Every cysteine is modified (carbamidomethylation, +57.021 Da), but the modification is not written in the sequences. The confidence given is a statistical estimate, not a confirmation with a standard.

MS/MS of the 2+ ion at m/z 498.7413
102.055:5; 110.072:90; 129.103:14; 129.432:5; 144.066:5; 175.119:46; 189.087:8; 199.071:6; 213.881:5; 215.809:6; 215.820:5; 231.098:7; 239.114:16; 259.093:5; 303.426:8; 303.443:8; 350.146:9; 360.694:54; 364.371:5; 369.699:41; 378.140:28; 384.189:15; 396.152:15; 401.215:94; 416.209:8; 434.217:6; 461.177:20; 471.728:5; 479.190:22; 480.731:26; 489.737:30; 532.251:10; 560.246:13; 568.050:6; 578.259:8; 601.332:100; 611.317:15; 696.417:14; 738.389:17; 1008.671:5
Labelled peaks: 175.119 is y1 +R, 401.215 is y3 +PE, 601.332 is y5 +TV, 738.389 is y6 +H, 369.699 is y6^2, 434.217 is y7^2 +E, 259.093 is b2 +EE, 396.152 is b3 +H, 384.189 is y3-NH3, 360.694 is y6-H2O^2, 378.140 is b3-H2O, 479.190 is b4-H2O, 578.259 is b5-H2O, 102.055 is a1, 231.098 is a2, 489.737 is p-H2O^2, 239.114 is int(HT), 110.072 is imm H
Assignment: EEHTVPER, probability 98%
Elemental formula: C41H65N13O16 | Matched intensity: 74%

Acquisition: The protease here was trypsin. Note that the instrument was Q Exactive HF-X.